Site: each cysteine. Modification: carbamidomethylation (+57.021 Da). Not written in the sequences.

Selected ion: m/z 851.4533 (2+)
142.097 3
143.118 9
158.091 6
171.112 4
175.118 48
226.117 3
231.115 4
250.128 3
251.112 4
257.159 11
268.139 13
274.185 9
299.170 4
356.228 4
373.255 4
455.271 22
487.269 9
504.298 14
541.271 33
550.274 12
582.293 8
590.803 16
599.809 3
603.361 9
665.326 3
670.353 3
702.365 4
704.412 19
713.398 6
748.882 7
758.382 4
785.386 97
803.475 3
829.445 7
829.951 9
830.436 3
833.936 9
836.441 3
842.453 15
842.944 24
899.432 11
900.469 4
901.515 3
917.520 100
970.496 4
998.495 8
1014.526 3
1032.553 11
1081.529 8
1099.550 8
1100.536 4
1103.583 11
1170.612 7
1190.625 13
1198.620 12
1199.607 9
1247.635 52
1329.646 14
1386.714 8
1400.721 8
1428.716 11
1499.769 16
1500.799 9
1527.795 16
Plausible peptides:
1. AVQRGSADNVTVMVVR (confidence 99%)
Modifications: none
Theoretical neutral mass: 1700.8992 Da
Protein's organism: Homo sapiens
Fragment matches:
142.097 3 unknown
143.118 9 a2
158.091 6 y1-NH3
171.112 4 b2
175.118 48 y1
226.117 3 unknown
231.115 4 internal VM
250.128 3 unknown
251.112 4 unknown
257.159 11 y2-NH3
268.139 13 unknown
274.185 9 y2
299.170 4 b3
356.228 4 y3-NH3
373.255 4 y3
455.271 22 b4
487.269 9 y4-NH3
504.298 14 y4
541.271 33 b11-H2O^2
550.274 12 b11^2
582.293 8 b6-NH3
590.803 16 b12-H2O^2
599.809 3 b12^2
603.361 9 y5
665.326 3 b13^2
670.353 3 b7
702.365 4 y13^2
704.412 19 y6
713.398 6 unknown
748.882 7 unknown
758.382 4 unknown
785.386 97 b8
803.475 3 y7
829.445 7 unknown
829.951 9 unknown
830.436 3 unknown
833.936 9 unknown
836.441 3 unknown
842.453 15 prec-H2O^2
842.944 24 prec-NH3^2
899.432 11 b9
900.469 4 unknown
901.515 3 unknown
917.520 100 y8
970.496 4 a10
998.495 8 b10
1014.526 3 y9-H2O
1032.553 11 y9
1081.529 8 b11-H2O
1099.550 8 b11
1100.536 4 unknown
1103.583 11 y10
1170.612 7 a12
1190.625 13 y11
1198.620 12 b12
1199.607 9 unknown
1247.635 52 y12
1329.646 14 b13
1386.714 8 y13-NH3
1400.721 8 a14
1428.716 11 b14
1499.769 16 unknown
1500.799 9 unknown
1527.795 16 b15

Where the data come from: The sample under study is from Homo sapiens. Protein digestion was performed with trypsin. Peptides were fragmented with HCD.